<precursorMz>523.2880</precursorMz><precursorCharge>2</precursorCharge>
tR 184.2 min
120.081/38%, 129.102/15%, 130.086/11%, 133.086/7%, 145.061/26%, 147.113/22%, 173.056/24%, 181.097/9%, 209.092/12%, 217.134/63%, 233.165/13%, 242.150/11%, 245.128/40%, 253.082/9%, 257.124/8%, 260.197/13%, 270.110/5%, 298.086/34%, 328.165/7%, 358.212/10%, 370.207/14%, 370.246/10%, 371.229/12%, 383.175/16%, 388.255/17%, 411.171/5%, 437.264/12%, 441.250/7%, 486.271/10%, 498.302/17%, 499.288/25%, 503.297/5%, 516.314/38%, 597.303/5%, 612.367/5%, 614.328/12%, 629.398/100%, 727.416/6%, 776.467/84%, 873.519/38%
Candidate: (carb)-EPFLQQLK, secure
Calculated monoisotopic mass: 1044.5604 Da | Error: +1.0 ppm | Intensity explained: 84% | Bond coverage: 7 of 7 | Order not fixed by the main ion series: none
Fragment annotation:
629.398: y5
776.467: y6
217.134: int(PF-28)
245.128: int(PF)
120.081: F immonium
516.314: y4
873.519: y7
145.061: a1
499.288: y4-17
173.056: b1
147.113: y1
388.255: y3
498.302: y4-18
129.102: y1-18
370.207: int(LQQ)
260.197: y2
614.328: int(PFLQQ)
371.229: y3-17
437.264: y7(2+)
242.150: int(LQ)
130.086: y1-17
358.212: int(PFL)
486.271: int(PFLQ)
370.246: y3-18
257.124: int(QQ)
727.416: int(PFLQQL)
270.110: b2
612.367: y5-17

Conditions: Taxon: Homo sapiens. Sample details: strain: HEK293T; material: cells; method: Q Exactive, data-dependent MS/MS. The protease here was trypsin. Peptide fragmentation: HCD.